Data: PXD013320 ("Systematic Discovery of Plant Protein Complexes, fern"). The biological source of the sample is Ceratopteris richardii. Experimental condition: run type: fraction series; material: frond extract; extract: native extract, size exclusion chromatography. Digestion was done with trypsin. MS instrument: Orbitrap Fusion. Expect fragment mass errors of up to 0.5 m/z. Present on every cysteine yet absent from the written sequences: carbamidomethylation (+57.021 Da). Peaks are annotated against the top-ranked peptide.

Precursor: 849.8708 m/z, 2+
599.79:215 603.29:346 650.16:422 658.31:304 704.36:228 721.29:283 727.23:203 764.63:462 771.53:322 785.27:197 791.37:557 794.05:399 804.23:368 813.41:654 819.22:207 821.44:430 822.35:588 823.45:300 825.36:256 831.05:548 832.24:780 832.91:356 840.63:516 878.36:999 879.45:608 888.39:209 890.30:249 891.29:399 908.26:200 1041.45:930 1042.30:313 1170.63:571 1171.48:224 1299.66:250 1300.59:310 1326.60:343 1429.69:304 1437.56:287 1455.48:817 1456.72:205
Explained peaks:
| m/z | ion |
|---|---|
| 603.29 | y5 |
| 704.36 | y6 |
| 791.37 | y7 |
| 878.36 | y8 |
| 1041.45 | y9 |
| 1170.63 | y10 |
| 1299.66 | y11 |
| 764.63 | y13(2+) |
| 658.31 | b6 |
| 908.26 | b8 |
| 1326.60 | b12 |
| 1455.48 | b13 |
| 890.30 | b8-H2O |
| 1437.56 | b13-H2O |
| 821.44 | y14(2+) or b7 |
| 840.63 | prec-H2O(2+) |
| 879.45 | y8 isotope |
| 1042.30 | y9 isotope |
| 1171.48 | y10 isotope |
Possible sequences:
  GNVEEEYSSTETEPK 99%
Mods: none; Calculated mass: 1697.7268 Da; Cleavages seen: 10 of 14; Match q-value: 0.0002; Source protein: Haloacid dehalogenase-like hydrolase domain-containing protein (KP509_23G056700, A0A8T2S2S1); Species: Ceratopteris richardii; Neutral mass: 1697.727 Da; Order not shown by the fragments: G1-N2, V3-E4, E11-T12, P14-K15